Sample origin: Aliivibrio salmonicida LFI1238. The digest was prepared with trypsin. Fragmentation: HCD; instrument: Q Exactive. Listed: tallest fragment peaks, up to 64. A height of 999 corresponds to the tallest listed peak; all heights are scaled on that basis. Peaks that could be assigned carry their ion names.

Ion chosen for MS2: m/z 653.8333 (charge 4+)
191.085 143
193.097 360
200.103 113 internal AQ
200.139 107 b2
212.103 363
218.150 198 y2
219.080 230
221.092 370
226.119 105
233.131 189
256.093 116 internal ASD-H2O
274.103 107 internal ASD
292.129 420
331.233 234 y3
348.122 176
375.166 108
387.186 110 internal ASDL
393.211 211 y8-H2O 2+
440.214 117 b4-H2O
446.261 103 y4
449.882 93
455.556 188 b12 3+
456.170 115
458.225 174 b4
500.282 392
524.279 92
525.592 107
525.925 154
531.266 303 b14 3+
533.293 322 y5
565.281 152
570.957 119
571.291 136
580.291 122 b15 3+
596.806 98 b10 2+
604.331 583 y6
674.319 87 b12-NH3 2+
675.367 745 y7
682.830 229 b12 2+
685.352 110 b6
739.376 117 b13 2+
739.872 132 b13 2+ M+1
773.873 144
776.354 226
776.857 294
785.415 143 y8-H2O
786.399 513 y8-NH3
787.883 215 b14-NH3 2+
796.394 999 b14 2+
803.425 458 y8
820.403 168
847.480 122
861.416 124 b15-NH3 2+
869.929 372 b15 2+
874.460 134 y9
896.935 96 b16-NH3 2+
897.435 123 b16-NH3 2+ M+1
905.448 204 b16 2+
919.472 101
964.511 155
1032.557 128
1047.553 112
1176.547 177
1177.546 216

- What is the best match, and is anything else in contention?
  KAEENIKNQHGDINFAQAASDLAK
Match confidence: 99%

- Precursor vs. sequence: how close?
  Taking 653.8320 as the calculated m/z, the error equals +1.9 ppm.